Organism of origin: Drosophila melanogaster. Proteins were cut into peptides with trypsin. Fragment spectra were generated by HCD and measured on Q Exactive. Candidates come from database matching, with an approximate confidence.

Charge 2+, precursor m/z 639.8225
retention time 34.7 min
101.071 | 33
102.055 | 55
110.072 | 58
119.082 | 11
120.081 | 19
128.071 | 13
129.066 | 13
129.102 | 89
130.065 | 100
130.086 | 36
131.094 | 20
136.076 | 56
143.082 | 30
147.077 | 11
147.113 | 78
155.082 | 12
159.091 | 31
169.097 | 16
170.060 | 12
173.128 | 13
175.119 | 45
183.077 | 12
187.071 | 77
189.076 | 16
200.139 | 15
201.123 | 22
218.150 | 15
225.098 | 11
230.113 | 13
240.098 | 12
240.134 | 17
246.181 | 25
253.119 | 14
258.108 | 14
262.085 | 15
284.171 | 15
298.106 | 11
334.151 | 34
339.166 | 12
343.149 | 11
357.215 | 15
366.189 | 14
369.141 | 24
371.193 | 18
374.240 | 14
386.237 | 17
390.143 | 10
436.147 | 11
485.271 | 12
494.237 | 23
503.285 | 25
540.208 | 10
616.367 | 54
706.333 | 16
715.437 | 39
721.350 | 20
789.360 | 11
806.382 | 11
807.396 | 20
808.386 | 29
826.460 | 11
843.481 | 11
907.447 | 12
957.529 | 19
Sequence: SSM[+15.9949]NQVLEQVK - very strong, 99%
Modified residues: oxidation on M3 | Molecular formula: C52H91N15O20S | Calculated mass: 1277.6286 Da | Mass error: +1.5 ppm | Cleavages seen: 8 of 10 | Neutral mass: 1277.630 Da | Order taken from the database: S1-M3
Fragment assignments: [(101.071, "Imm-Q"), (102.055, "Imm-E"), (129.102, "y1-H2O+"), (130.086, "y1-NH3+"), (147.077, "a2+"), (147.113, "y1+"), (246.181, "y2+"), (258.108, "b3-CH4SO+"), (357.215, "y3-NH3+"), (371.193, "int(LEQ)"), (374.240, "y3+"), (390.143, "int(M[+15.9949]NQ)"), (436.147, "b4+"), (485.271, "y4-H2O+"), (503.285, "y4+"), (616.367, "y5+"), (715.437, "y6+"), (826.460, "y7-NH3+"), (843.481, "y7+"), (957.529, "y8+")]